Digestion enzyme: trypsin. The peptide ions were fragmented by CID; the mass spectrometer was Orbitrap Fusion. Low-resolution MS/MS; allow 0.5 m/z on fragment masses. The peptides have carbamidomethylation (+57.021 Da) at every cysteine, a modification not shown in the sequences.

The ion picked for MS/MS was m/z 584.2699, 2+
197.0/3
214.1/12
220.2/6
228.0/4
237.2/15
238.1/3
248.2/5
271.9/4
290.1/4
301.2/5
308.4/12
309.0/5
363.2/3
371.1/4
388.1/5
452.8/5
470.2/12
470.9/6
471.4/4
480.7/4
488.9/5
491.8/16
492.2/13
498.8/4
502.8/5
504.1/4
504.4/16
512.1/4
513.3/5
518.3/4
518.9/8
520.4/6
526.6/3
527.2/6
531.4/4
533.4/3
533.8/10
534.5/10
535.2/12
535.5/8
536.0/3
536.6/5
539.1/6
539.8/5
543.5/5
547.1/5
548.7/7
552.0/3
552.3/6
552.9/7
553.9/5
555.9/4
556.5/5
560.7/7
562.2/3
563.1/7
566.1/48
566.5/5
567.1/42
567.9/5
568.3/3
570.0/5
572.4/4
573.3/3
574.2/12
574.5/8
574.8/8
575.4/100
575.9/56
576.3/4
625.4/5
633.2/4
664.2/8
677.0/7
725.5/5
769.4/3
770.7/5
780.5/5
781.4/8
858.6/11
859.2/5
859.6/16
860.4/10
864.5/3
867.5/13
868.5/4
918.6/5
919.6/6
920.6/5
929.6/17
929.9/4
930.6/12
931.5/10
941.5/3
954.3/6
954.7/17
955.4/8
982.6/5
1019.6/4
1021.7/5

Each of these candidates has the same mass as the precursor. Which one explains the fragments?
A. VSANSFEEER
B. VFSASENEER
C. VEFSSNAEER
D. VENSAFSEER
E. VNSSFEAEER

Answer: E (VNSSFEAEER). Matched b and y ions: 3 for A, 4 for B, 5 for C, 4 for D and 12 for E.

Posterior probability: 99%
Peak annotations:
y4	504.4
y6	780.5
y7	867.5
y8	954.7
b2	214.1
b3	301.2
b6	664.2
b8	864.5
y5-H2O²⁺	308.4
b5-NH3	518.3
b5 or y9²⁺	535.2
prec-H2O²⁺	575.4
y7 iso1	868.5